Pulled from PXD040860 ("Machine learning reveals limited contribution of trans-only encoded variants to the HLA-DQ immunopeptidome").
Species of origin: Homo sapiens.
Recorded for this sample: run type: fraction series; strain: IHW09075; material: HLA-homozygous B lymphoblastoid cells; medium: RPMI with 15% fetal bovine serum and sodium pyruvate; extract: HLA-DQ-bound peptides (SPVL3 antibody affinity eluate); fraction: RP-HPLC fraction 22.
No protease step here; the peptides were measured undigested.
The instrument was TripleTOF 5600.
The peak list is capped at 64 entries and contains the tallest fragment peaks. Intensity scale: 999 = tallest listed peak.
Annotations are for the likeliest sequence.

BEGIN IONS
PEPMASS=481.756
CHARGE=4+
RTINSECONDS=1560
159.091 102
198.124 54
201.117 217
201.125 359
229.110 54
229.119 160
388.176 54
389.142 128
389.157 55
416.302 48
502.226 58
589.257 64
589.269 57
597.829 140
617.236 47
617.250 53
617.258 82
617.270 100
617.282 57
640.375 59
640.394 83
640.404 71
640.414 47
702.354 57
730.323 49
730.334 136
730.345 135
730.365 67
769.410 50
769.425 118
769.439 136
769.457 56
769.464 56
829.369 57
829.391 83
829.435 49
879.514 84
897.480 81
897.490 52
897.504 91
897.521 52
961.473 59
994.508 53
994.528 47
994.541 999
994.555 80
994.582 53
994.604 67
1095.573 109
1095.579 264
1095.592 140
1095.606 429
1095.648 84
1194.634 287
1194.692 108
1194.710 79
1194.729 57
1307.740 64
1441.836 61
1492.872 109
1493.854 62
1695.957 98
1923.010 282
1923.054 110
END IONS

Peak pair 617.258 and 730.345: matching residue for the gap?
The separation is 113.087, consistent with leucine or isoleucine (L/I) at residue mass 113.084.

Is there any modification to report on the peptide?
No reportable modification.

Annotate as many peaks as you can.
416.302 (y3 +KLR), 640.394 (y5 +SH), 769.425 (y6 +E), 897.490 (y7 +Q), 994.541 (y8 +P), 1095.592 (y9 +T), 1194.634 (y10 +V), 597.829 (y10 2+), 1307.740 (y11 +L), 1493.854 (y12 +W), 229.119 (b2 +DL), 617.258 (b5 +SDW), 730.345 (b6 +L), 829.391 (b7 +V), 879.514 (y7-H2O), 201.125 (a2), 589.257 (a5), 702.354 (a6), 389.142 (internal-SDW), 502.226 (internal-LSDW), 159.091 (Imm-W)

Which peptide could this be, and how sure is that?
DLSDWLVTPQESHKLR (prob. 99%)

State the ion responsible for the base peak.
m/z 994.541 is due to y8, that is, the last 8 residues (PQESHKLR), charge 1+.

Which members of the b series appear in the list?
b2, b5, b6 and b7.